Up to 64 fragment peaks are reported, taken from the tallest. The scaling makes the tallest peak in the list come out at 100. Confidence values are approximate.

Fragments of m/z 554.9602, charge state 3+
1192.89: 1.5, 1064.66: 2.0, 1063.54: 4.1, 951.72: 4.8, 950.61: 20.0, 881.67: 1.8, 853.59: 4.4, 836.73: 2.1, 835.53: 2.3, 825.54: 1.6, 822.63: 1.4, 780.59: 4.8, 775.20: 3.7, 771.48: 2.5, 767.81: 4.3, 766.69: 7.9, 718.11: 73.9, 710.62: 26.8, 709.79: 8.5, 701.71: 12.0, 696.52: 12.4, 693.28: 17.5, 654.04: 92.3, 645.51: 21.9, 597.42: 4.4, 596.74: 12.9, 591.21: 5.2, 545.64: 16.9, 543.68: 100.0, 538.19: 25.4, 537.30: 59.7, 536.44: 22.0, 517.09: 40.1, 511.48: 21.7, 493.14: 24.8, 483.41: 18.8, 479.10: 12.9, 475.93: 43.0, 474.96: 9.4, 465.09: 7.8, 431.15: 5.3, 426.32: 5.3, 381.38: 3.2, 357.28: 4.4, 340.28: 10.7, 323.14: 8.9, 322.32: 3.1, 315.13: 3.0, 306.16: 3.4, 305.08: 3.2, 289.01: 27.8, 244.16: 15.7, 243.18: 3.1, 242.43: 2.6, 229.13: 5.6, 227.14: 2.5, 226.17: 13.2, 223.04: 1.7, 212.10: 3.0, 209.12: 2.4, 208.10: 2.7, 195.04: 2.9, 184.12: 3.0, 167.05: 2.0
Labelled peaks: 212.10 b2-NH3; 226.17 y2-H2O; 229.13 b2; 242.43 y5^2+; 244.16 y2; 315.13 y3; 340.28 b3-NH3; 357.28 b3; 475.93 y9^2+; 479.10 y13^3+; 483.41 y5; 517.09 y14^3+; 591.21 b10^2+; 596.74 y11^2+; 654.04 y12^2+; 696.52 b6-NH3; 701.71 b13-H2O^2+; 710.62 b13^2+; 718.11 y13^2+; 775.20 y14^2+; 853.59 y8; 950.61 y9; 951.72 y9 iso1; 1192.89 y11
First choice: NNKNNKPQNQPAAPK
Probability correct: 0.99
PTMs: none; Species: Staphylococcus aureus; Observed mass: 1661.859 Da; Order taken from the database: N5-K6, Q8-Q10, P11-A12, P14-K15

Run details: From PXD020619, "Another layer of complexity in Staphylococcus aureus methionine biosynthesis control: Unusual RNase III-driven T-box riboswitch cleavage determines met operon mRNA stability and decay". The sample material stems from Staphylococcus aureus subsp. aureus str. Newman. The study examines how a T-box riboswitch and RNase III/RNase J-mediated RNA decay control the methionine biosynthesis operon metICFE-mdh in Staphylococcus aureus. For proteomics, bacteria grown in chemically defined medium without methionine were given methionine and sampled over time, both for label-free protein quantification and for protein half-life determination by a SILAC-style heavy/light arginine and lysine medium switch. Experimental condition: strain: Newman; material: cells; medium: chemically defined medium without methionine; treatment: methionine addition after methionine deprivation; dose: 10 mM methionine. Digested with trypsin. Fragment masses are of low resolution, good to about 0.5 m/z.